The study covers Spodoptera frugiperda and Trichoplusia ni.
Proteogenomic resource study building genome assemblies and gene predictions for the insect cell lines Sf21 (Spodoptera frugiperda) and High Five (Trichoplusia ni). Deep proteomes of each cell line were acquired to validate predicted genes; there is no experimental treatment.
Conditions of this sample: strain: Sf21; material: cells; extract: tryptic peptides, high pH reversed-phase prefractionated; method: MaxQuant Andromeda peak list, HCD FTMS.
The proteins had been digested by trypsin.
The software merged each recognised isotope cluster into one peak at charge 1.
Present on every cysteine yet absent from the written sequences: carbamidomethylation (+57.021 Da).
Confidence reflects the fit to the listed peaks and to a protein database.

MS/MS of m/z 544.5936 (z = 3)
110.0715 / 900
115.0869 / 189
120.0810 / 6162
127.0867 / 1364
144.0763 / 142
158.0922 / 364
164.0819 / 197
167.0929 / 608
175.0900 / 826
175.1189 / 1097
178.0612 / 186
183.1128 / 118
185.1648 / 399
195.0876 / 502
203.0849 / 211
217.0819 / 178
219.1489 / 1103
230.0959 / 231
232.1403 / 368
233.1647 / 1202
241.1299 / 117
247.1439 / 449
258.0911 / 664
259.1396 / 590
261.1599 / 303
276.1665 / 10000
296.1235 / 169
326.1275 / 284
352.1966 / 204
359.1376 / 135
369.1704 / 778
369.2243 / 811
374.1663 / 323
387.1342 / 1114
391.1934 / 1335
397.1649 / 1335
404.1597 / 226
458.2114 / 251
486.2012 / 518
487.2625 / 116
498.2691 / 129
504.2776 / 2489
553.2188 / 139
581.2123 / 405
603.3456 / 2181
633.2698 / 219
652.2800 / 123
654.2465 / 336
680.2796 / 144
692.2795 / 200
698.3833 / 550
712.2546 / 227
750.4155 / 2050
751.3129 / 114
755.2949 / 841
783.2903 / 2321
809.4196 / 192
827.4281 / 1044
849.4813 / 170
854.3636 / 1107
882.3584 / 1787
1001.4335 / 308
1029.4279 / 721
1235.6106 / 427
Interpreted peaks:
imm. H: 110.07
imm. F: 120.08
y1-NH3: 158.09
int GH-CO: 167.09
a2: 175.09
y1: 175.12
int GH: 195.09
b2: 203.08
int DT: 217.08
int VF-CO: 219.15
int PC-CO: 230.10
int VF: 247.14
int PC: 258.09
y2-NH3: 259.14
y2: 276.17
int MGH: 326.13
a4: 369.17
y3-NH3: 374.17
int PCE: 387.13
y3: 391.19
b4: 397.16
int PCEV: 486.20
y4: 504.28
y5: 603.35
int PCEVF: 633.27
b6: 654.25
y6: 750.42
a7: 755.29
b7: 783.29
y7: 849.48
a8: 854.36
b8: 882.36
a9: 1001.43
b9: 1029.43
y10: 1235.61
Shortlist: {"AMGHPCEVFVIDTR": "99%"}
Modified residues: only the fixed ones
Formula: C70H110N20O21S2
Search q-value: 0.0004
Order taken from the database: A1-M2, G3-H4, P5-C6